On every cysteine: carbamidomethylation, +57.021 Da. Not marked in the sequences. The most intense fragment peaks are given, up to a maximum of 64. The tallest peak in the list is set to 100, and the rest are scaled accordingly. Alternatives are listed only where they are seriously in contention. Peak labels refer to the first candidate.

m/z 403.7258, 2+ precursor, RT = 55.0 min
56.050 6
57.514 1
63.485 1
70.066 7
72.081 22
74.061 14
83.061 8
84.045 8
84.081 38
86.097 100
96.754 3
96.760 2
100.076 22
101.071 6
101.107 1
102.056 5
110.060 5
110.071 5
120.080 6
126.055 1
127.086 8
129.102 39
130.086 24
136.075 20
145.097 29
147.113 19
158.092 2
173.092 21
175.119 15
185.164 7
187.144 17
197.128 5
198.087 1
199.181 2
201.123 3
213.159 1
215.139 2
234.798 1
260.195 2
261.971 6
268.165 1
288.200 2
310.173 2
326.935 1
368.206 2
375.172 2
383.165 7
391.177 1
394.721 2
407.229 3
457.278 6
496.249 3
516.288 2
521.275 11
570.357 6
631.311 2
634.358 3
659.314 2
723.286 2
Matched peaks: 147.113 is y1 +K; 260.195 is y2 +L; 407.229 is y3 +M[Oxidation]; 521.275 is y4 +N; 634.358 is y5 +I; 368.206 is y6++ +T; 173.092 is b2 +AT; 129.102 is y1-H2O; 130.086 is y1-NH3; 457.278 is y4-CH4SO; 570.357 is y5-CH4SO; 268.165 is b3-H2O; 145.097 is a2; 394.721 is precursor-H2O++; 375.172 is int(INM[Oxidation]); 74.061 is Imm-T; 84.081 is Imm-K-NH3; 86.097 is Imm-L/I; 101.107 is Imm-K
Match: ATINM[Oxidation]LK (confident, 99%)
Modified residues: oxidation on M5
Molecular formula: C34H63N9O11S
Theoretical neutral mass: 805.4368 Da
Explained intensity: 59%
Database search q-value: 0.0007
Neutral mass: 805.437 Da
Residues the ladder does not order: none

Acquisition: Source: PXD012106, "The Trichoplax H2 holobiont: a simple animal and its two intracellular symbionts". The sample derives from Trichoplax sp. H2. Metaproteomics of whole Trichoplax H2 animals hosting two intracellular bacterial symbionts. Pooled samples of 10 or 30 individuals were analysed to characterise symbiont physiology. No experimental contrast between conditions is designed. Sample conditions: material: whole animals. The peptides come from proteins digested with trypsin. Acquisition: HCD on Q Exactive.